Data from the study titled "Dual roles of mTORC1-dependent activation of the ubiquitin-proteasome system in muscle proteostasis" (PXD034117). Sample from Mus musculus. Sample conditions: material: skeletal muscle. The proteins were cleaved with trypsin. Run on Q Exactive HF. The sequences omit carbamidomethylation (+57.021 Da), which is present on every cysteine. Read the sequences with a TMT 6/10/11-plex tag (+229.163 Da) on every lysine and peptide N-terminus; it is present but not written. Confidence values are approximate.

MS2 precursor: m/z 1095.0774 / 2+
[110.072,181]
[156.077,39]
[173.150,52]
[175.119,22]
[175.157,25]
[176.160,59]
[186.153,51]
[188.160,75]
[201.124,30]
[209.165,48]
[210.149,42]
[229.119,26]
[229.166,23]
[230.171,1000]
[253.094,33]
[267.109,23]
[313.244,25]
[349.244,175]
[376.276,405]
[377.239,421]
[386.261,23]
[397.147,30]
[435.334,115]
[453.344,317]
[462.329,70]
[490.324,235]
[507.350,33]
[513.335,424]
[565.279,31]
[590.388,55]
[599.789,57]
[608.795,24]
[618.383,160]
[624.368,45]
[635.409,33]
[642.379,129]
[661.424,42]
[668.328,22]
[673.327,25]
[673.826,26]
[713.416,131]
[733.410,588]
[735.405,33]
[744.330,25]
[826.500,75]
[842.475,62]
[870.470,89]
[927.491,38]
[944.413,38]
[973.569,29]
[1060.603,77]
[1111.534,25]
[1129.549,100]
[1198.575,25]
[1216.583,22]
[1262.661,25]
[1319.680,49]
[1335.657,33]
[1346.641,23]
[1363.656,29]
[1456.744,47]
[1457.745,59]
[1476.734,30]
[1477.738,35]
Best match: FLQDHGSDSFLAEHK 0.99
Modified residues: only the fixed ones | Chemical formula: C93[13C]8H151N23[15N]2O29 | Monoisotopic mass: 2188.1319 Da | Error: +3.8 ppm | Intensity explained: 81% | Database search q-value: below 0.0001 | Species: Mus musculus | Measured neutral mass: 2188.140 Da | Order not shown by the fragments: S7-D8
Marked peaks:
230.171	cleaved tag
733.410	b4
513.335	y2
377.239	b1
376.276	y1
490.324	b2
110.072	immonium H
349.244	a1
618.383	b3
713.416	y4
642.379	y3
1129.549	b8
870.470	b5
1060.603	y7
826.500	y5
462.329	a2
842.475	a5
1457.745	y11 M+1
599.789	b9-H2O²⁺
590.388	a3
1319.680	y10
1456.744	y11
624.368	y3-H2O
927.491	b6
1477.738	b11 M+1
253.094	int(DH)
1335.657	a10
565.279	b8²⁺
397.147	int(DHGS)
1476.734	b11
1363.656	b10
973.569	y6
673.826	b10-H2O²⁺ M+1
1262.661	y9
1111.534	b8-H2O
673.327	b10-H2O²⁺
1198.575	b9-H2O
608.795	b9²⁺
267.109	int(EH)
1216.583	b9